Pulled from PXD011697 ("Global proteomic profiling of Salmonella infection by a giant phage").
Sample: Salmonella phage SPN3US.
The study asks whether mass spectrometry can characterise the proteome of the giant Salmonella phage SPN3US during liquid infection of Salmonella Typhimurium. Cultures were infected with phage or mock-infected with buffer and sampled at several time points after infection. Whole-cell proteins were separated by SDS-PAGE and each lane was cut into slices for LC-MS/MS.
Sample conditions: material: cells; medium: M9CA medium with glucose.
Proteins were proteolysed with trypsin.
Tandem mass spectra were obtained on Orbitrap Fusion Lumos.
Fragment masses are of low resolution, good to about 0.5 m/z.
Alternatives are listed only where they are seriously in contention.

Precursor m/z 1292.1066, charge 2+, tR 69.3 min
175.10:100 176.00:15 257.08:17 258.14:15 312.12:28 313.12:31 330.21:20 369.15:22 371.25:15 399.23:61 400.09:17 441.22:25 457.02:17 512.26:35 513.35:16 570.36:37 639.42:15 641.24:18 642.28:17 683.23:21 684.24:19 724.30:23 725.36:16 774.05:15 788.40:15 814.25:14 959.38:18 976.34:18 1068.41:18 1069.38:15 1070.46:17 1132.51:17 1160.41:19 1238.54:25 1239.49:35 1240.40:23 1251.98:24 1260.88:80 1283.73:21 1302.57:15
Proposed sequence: LAQQELC[+57.0215]DWHGLGTSVM[+15.9949]EISHR [very strong]
Elemental formula: C109H171N33O36S2 | Calculated mass: 2582.2006 Da | Mass error: -0.8 ppm | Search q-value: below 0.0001 | Stretches of unproven order: L1-Q3, C7-H10, G11-L12, G13-V16
Assigned peaks: [(175.10, "y(1)"), (312.12, "y(2)"), (313.12, "b(3)"), (399.23, "y(3)"), (400.09, "y(3) M+1"), (441.22, "b(4)"), (512.26, "y(4)"), (513.35, "y(4) M+1"), (570.36, "b(5)"), (641.24, "y(5)"), (683.23, "b(6)"), (788.40, "y(6)"), (1132.51, "y(10)"), (1302.57, "y(12)")]